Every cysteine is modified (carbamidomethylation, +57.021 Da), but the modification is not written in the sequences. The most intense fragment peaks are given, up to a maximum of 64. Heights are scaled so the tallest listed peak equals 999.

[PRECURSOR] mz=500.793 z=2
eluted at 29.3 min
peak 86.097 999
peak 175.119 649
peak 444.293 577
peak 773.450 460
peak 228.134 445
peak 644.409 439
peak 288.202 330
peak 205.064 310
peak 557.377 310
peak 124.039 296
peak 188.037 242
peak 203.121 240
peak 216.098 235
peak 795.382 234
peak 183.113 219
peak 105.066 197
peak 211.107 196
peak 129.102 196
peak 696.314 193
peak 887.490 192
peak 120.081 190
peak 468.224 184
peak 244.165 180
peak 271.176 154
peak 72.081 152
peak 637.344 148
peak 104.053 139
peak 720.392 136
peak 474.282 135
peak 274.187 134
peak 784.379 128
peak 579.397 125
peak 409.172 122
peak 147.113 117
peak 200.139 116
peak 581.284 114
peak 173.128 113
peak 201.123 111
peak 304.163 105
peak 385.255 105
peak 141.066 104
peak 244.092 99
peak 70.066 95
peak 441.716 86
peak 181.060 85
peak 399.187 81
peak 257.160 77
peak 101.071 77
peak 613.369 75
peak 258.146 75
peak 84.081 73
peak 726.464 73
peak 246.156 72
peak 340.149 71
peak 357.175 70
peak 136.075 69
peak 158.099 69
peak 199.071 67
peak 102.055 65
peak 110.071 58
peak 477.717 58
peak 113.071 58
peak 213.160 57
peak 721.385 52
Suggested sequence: LNESIGIVR
Posterior probability: 0.99
Mods: none
Calculated mass: 999.5713 Da
Source protein: glutathione transferase (PSYICH_LOCUS5265, A0A9P0GAZ6)
Organism: Psylliodes chrysocephalus
Measured neutral mass: 999.571 Da
Residues whose order the peaks leave open: G6-I7
Fragment matches: 175.12 [y1]; 274.19 [y2]; 444.29 [y4]; 557.38 [y5]; 644.41 [y6]; 773.45 [y7]; 887.49 [y8]; 228.13 [b2]; 357.18 [b3]; 257.16 [y2-NH3]; 211.11 [b2-NH3]; 340.15 [b3-NH3]; 200.14 [a2]; 173.13 [int(SI-CO)]; 183.11 [int(SI-H2O)]; 201.12 [int(SI)]; 213.16 [int(IV)]; 216.10 [int(NE-CO)]; 244.09 [int(NE)]; 258.15 [int(SIG)]; 72.08 [immonium V]; 86.10 [immonium L/I]; 102.06 [immonium E]

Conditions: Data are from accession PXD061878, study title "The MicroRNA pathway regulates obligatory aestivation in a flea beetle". The sample was prepared from Psylliodes chrysocephalus. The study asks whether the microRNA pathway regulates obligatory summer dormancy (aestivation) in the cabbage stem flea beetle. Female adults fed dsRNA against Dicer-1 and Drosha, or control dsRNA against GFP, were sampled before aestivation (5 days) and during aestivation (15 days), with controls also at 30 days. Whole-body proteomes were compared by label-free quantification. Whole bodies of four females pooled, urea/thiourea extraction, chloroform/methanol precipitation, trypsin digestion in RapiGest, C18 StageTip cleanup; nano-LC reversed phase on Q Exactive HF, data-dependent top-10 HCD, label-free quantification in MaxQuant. Sample details: material: whole body, adult females (pool of 4). Enzyme used for proteolysis: trypsin. Note that fragmentation was by HCD.